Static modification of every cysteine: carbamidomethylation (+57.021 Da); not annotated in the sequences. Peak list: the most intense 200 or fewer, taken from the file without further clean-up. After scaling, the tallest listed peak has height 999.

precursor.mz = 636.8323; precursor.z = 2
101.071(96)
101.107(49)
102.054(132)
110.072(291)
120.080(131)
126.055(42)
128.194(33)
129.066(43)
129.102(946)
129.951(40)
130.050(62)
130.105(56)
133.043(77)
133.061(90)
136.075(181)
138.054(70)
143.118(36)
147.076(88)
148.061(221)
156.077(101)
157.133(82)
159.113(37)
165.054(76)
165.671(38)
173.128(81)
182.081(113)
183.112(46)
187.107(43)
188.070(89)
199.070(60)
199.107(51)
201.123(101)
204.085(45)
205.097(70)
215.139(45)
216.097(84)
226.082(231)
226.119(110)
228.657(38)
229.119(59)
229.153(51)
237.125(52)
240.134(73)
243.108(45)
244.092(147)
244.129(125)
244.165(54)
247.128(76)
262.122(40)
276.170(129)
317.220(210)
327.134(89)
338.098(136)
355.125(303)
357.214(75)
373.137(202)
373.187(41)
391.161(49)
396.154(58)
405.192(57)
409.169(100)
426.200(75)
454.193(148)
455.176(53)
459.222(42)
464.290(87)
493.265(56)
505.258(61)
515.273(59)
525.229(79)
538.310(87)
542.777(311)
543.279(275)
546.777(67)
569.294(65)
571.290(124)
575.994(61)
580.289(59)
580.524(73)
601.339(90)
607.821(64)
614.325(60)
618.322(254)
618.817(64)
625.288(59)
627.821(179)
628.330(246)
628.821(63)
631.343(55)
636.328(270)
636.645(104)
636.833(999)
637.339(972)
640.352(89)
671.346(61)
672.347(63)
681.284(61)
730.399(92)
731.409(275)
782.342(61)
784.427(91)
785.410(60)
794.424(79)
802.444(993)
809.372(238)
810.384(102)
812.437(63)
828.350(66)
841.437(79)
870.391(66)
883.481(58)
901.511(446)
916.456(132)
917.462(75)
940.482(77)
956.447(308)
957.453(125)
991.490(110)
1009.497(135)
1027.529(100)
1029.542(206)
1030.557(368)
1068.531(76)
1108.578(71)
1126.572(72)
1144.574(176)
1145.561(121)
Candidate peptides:
1. KDLGEEHFKGL (very high)
Modifications: none
Matched intensity: 36%
Cleavages seen: 9 of 10
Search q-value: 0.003
Source protein: Albumin (ALB, P02769)
Order taken from the database: G4-E5
Peak assignments:
* 317.220 = y3
* 464.290 = y4
* 601.339 = y5
* 730.399 = y6
* 916.456 = y8
* 1029.542 = y9
* 515.273 = y9^2
* 1144.574 = y10
* 244.129 = b2
* 357.214 = b3
* 809.372 = b7
* 405.192 = b7^2
* 956.447 = b8
* 542.777 = b9^2
* 571.290 = b10^2
* 841.437 = y7-H2O
* 1126.572 = y10-H2O
* 226.119 = b2-H2O
* 101.107 = a1
* 627.821 = precursor-H2O^2
* 628.330 = precursor-NH3^2
* 636.833 = precursor^2
* 396.154 = internal-EEH
* 102.054 = E immonium
* 110.072 = H immonium
* 120.080 = F immonium
* 543.279 = b9^2+i
* 637.339 = precursor^2+i
* 917.462 = y8+i
* 957.453 = b8+i

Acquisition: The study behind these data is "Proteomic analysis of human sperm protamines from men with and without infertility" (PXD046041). The analysed material came from Homo sapiens. The study assesses protamine isoforms and post-translational modifications in human sperm to find how they differ in infertile men with reduced sperm motility or low sperm count. Sperm from fertile normozoospermic men, infertile asthenozoospermic men and infertile oligoasthenoteratozoospermic men were analysed by top-down and bottom-up LC-MS. These bottom-up runs digest gel-isolated protamine bands with trypsin, chymotrypsin or elastase. Sample details: material: sperm; extract: acid-extracted protamines, gel bands of protamine 1 and 2. The protein sample was treated with chymotrypsin for digestion. Measured on Orbitrap Fusion Lumos.